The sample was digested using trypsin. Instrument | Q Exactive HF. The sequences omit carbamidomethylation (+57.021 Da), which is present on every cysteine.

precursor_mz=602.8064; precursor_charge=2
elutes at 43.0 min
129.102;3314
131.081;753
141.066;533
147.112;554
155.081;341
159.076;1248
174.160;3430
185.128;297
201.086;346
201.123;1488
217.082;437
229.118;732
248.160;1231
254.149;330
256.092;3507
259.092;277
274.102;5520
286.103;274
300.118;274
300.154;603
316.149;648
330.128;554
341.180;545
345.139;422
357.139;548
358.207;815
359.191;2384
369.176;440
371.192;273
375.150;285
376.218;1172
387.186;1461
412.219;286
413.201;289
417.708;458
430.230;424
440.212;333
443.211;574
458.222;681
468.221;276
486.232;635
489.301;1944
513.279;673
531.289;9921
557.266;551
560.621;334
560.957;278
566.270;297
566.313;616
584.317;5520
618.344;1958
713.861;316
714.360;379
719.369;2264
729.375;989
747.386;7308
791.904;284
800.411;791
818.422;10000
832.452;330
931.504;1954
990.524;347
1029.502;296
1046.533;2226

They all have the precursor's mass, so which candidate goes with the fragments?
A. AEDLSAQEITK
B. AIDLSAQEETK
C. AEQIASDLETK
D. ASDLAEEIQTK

D

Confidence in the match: 0.99
What each peak is: 129.102 -> y1-H2O, 131.081 -> a2, 141.066 -> b2-H2O, 147.112 -> y1, 159.076 -> b2, 185.128 -> internal LA, 201.086 -> internal AE, 201.123 -> internal DL-CO, 229.118 -> internal DL, 248.160 -> y2, 256.092 -> b3-H2O, 259.092 -> internal EE, 274.102 -> b3, 300.154 -> internal DLA, 316.149 -> internal SDL, 330.128 -> internal AEE, 358.207 -> y3-H2O, 359.191 -> y3-NH3, 369.176 -> b4-H2O, 371.192 -> internal EIQ, 376.218 -> y3, 387.186 -> b4, 430.230 -> a5, 440.212 -> b5-H2O, 443.211 -> internal LAEE, 458.222 -> b5, 489.301 -> y4, 618.344 -> y5, 729.375 -> y6-H2O, 747.386 -> y6, 800.411 -> y7-H2O, 818.422 -> y7, 931.504 -> y8, 1029.502 -> y9-NH3, 1046.533 -> y9